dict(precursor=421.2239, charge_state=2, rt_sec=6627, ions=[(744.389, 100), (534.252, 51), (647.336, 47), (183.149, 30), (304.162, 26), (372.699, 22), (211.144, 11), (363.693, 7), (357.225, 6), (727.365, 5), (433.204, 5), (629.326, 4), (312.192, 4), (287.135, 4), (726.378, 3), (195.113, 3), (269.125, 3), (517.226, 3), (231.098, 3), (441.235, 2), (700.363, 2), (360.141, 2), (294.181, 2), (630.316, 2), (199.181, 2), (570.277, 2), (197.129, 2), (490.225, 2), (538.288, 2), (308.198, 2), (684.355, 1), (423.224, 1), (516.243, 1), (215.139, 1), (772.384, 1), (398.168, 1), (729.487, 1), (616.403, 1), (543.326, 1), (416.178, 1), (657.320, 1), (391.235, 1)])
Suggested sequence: PPLTEER
Probability correct: 99%
Chemical formula: C36H60N10O13 | Mass error: -1.1 ppm | Matched intensity: 94% | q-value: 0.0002 | Precursor neutral mass: 840.433 Da | Specificity: one end was not made by the enzyme
Matched peaks:
m/z 183.149: int PL-CO
m/z 195.113: b2
m/z 197.129: int LT-H2O
m/z 211.144: int PL
m/z 215.139: int LT
m/z 231.098: int TE
m/z 287.135: y2-NH3
m/z 294.181: int PLT-H2O
m/z 304.162: y2
m/z 308.198: b3
m/z 312.192: int PLT
m/z 360.141: int TEE
m/z 363.693: y6-H2O++
m/z 372.699: y6++
m/z 391.235: b4-H2O
m/z 416.178: y3-NH3
m/z 433.204: y3
m/z 441.235: int PLTE
m/z 516.243: y4-H2O
m/z 517.226: y4-NH3
m/z 534.252: y4
m/z 538.288: b5
m/z 570.277: int PLTEE
m/z 629.326: y5-H2O
m/z 630.316: y5-NH3
m/z 647.336: y5
m/z 726.378: y6-H2O
m/z 727.365: y6-NH3
m/z 744.389: y6

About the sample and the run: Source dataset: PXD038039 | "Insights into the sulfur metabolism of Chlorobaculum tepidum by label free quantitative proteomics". Sample species: Chlorobaculum tepidum TLS. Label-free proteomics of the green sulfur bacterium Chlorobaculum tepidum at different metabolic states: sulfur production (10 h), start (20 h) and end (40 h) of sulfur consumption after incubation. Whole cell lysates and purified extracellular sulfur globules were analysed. Sample conditions: material: whole cell lysate; time: 40 hours post incubation. Protease: trypsin. For these spectra the fragmentation method was HCD.